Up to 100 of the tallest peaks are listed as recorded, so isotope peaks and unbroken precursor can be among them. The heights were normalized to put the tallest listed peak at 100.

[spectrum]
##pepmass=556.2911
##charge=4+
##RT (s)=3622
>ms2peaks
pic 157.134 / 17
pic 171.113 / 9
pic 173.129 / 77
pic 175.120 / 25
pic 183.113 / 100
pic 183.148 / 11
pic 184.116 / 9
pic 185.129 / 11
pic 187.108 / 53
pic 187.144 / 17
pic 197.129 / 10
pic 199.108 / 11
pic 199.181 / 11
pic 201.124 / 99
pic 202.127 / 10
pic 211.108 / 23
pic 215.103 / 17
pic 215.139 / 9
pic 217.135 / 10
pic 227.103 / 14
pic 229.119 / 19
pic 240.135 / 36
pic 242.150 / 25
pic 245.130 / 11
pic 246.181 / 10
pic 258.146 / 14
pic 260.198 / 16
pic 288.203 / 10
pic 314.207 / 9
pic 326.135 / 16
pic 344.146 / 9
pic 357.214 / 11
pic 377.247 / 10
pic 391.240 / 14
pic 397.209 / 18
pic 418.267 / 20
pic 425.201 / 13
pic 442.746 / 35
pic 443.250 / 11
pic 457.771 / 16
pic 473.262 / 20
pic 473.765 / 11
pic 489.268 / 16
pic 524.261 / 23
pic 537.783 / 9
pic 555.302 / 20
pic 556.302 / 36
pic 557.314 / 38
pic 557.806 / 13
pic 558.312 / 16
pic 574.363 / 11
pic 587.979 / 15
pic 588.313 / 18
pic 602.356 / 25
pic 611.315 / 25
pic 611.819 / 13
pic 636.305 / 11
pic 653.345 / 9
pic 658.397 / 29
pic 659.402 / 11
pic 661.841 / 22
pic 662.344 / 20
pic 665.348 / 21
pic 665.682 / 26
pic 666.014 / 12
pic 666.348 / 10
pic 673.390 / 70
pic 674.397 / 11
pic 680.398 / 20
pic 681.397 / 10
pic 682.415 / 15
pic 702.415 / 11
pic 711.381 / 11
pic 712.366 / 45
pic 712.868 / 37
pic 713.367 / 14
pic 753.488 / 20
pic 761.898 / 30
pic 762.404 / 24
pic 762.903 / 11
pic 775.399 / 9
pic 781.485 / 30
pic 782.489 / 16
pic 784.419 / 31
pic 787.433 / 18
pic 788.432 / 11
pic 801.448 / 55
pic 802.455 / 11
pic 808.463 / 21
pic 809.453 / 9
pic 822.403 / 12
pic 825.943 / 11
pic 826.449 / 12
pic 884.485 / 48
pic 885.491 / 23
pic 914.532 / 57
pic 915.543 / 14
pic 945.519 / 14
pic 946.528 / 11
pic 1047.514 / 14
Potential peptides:
#1 EVDVEKVTTFEHQYVSAIK: 99%
Modified residues: none | Chemical formula: C100H156N24O33 | Error: +3.9 ppm | Explained intensity: 35% | Backbone bonds with an ion: 13 of 18 | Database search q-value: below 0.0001 | Source protein: Guanine nucleotide-binding protein subunit alpha-11 (GNA11, P29992) | Protein positions: 115-133 | Protein's organism: Homo sapiens | Measured neutral mass: 2221.135 Da | Stretches of unproven order: E1-V2, V4-E5, Y14-V15, S16-A17, I18-K19
Matched peaks: 201.124 a(2)+, 712.366 y(12)++, 712.868 y(12)++ M+1, 240.135 internal-VSA-H2O, 761.898 y(13)++, 665.682 y(17)+++ M+1, 611.315 y(10)++, 762.404 y(13)++ M+1, 211.108 b(2)-H2O+, 661.841 y(11)++, 665.348 y(17)+++, 808.463 y(7)+, 680.398 y(6)+, 418.267 y(4)+, 473.262 y(8)++, 662.344 y(11)++ M+1, 229.119 b(2)+, 260.198 y(2)+, 326.135 b(3)-H2O+, 258.146 internal-VSA, 945.519 y(8)+, 713.367 y(12)++ M+2, 611.819 y(10)++ M+1, 425.201 b(4)-H2O+, 826.449 y(14)++ M+1, 666.014 y(17)+++ M+2, 473.765 y(8)++ M+1, 357.214 internal-VEK, 946.528 y(8)+ M+1, 825.943 y(14)++, 762.903 y(13)++ M+2, 666.348 y(17)+++ M+3, 202.127 a(2)+ M+1, 681.397 y(6)+ M+1, 344.146 b(3)+, 537.783 y(9)++, 314.207 y(3)-NH3+

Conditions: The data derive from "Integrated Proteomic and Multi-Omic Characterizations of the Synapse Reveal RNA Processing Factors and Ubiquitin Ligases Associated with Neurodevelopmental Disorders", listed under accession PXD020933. Species in the dataset: Homo sapiens and Mus musculus. Experimental condition: strain: hiPSC-derived induced neurons; material: induced neurons; time: 3 weeks; extract: postsynaptic density fraction. Digestion protease: trypsin. Tandem mass spectra were obtained on Q Exactive by means of HCD fragmentation.